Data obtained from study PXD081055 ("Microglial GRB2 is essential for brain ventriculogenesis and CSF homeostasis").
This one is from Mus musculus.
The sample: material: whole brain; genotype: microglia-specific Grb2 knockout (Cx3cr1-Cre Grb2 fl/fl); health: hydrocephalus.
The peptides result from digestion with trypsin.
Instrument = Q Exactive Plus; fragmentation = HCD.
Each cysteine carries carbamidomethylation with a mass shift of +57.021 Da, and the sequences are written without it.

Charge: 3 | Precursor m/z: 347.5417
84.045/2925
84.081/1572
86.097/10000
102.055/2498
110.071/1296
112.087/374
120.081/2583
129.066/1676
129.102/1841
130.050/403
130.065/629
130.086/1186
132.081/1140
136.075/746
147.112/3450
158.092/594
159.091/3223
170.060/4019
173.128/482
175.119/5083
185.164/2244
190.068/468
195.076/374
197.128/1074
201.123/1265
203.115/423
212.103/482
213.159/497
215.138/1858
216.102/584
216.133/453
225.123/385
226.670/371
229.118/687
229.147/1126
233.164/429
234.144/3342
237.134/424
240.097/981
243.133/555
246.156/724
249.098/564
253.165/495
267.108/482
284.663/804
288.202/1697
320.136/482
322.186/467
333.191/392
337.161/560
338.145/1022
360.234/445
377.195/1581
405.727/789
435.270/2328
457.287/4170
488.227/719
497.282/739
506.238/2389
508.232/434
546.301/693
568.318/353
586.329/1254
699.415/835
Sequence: LVEIEPGKR
Est. probability: 99%
Formula: C46H81N13O14
Explained intensity: 40%
Bond coverage: 6 of 8
Species: Mus musculus
Assigned peaks:
m/z 175.119: y1
m/z 360.234: y3
m/z 457.287: y4
m/z 229.147: y4²⁺
m/z 586.329: y5
m/z 699.415: y6
m/z 213.159: b2
m/z 158.092: y1-NH3
m/z 568.318: y5-H2O
m/z 284.663: y5-H2O²⁺
m/z 405.727: y7-H2O²⁺
m/z 185.164: a2
m/z 84.045: Imm-E-H2O
m/z 84.081: Imm-K-NH3
m/z 86.097: Imm-L/I
m/z 102.055: Imm-E
m/z 112.087: Imm-R-NH3